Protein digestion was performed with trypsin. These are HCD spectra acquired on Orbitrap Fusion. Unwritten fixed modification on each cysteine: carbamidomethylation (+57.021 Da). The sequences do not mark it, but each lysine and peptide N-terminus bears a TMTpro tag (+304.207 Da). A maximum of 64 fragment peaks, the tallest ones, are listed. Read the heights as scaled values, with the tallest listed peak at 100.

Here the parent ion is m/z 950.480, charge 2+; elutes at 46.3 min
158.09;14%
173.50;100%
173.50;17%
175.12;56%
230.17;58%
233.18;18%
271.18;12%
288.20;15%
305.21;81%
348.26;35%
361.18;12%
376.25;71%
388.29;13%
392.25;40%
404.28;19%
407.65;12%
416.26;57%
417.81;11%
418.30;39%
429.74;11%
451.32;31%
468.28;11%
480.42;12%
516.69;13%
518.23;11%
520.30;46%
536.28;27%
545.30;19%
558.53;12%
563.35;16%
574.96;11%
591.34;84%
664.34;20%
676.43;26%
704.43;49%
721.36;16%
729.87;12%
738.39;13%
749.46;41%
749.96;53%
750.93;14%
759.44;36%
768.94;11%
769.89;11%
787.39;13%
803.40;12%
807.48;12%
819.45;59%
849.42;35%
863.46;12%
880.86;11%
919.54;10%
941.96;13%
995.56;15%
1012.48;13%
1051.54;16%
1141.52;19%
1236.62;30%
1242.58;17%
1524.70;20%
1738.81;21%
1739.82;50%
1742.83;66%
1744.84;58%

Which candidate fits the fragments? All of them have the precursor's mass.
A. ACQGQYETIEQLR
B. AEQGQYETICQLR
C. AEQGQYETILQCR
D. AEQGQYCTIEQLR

The answer is A.

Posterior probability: 99%
Peak annotations: y1-NH3 = 158.09, y1 = 175.12, y2-NH3 = 271.18, y2 = 288.20, cleaved tag = 305.21, a1 = 348.26, b1 = 376.25, y3 = 416.26, b2 = 536.28, y4 = 545.30, b3 = 664.34, b4 = 721.36, y6 = 759.44, b5 = 849.42, p-NH3++ = 941.96, b6 = 1012.48, y8 = 1051.54, b7 = 1141.52, y10 = 1236.62, b8 = 1242.58, y12 = 1524.70